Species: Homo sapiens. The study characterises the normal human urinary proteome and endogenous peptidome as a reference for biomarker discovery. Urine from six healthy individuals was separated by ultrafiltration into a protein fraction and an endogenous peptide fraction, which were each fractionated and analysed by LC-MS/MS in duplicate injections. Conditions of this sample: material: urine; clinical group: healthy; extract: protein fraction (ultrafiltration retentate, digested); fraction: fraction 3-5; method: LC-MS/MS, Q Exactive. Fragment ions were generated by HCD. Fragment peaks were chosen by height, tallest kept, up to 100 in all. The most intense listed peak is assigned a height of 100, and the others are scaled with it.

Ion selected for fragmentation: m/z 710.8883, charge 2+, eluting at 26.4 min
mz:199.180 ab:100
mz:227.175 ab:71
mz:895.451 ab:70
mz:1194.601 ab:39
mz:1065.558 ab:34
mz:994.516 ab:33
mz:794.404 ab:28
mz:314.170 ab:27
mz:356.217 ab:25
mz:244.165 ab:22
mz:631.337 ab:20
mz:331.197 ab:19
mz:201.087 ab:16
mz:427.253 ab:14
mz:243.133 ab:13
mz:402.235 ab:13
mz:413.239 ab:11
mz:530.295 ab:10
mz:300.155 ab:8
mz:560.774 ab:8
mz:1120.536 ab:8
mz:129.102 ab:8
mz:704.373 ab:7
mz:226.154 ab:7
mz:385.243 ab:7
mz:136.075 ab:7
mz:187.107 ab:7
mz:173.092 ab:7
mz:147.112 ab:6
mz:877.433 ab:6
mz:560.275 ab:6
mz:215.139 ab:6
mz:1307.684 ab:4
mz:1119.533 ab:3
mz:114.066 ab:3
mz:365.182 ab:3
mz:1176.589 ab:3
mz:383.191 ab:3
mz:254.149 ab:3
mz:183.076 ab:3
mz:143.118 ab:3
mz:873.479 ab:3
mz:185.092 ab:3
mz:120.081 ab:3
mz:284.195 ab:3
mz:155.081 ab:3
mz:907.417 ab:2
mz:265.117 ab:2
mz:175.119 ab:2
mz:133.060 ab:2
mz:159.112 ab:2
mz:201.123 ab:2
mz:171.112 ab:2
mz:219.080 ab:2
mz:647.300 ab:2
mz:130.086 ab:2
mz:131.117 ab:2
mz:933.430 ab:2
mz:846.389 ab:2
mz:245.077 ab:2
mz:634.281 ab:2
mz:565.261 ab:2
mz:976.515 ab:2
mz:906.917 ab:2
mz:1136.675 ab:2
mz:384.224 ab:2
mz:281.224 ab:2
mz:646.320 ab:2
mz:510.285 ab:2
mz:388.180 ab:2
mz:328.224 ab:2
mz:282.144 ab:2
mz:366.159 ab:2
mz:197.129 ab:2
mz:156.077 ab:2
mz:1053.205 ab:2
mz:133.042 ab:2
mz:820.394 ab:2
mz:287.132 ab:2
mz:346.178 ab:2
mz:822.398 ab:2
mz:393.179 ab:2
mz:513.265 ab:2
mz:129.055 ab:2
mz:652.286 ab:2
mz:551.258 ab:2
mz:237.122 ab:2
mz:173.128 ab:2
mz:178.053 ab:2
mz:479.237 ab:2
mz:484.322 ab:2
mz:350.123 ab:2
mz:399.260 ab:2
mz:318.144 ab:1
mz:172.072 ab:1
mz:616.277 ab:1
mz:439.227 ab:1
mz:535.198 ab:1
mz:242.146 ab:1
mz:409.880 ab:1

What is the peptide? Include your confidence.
{"ILEAVTYTQASPK": 0.99}

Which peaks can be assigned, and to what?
{"129.102": "y1-H2O", "130.086": "y1-NH3", "136.075": "imm Y", "143.118": "internal AV-CO", "147.112": "y1", "171.112": "internal AV", "173.092": "internal EA-CO", "173.128": "internal VT-CO", "183.076": "internal EA-H2O", "185.092": "internal SP", "199.180": "a2", "201.087": "internal EA", "201.123": "internal VT", "215.139": "internal LE-CO", "226.154": "y2-H2O", "227.175": "b2", "237.122": "internal TY-CO", "243.133": "internal LE", "244.165": "y2", "265.117": "internal TY", "282.144": "internal EAV-H2O", "287.132": "internal QAS", "300.155": "internal EAV", "314.170": "y3-NH3", "328.224": "a3", "331.197": "y3", "356.217": "b3", "384.224": "y4-H2O", "388.180": "internal TQAS", "393.179": "internal YTQ", "399.260": "a4", "402.235": "y4", "413.239": "internal LEAV", "427.253": "b4", "439.227": "y8-H2O 2+", "513.265": "y5-NH3", "530.295": "y5", "631.337": "y6", "794.404": "y7", "873.479": "b8-H2O", "877.433": "y8-H2O", "895.451": "y8", "976.515": "y9-H2O", "994.516": "y9", "1065.558": "y10", "1176.589": "y11-H2O", "1194.601": "y11", "1307.684": "y12"}

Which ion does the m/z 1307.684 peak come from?
The ion y12 gives the peak at m/z 1307.684; it corresponds to the last 12 residues (LEAVTYTQASPK), charge 1+.

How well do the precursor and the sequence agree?
Computed m/z 710.8877, giving +0.8 ppm error.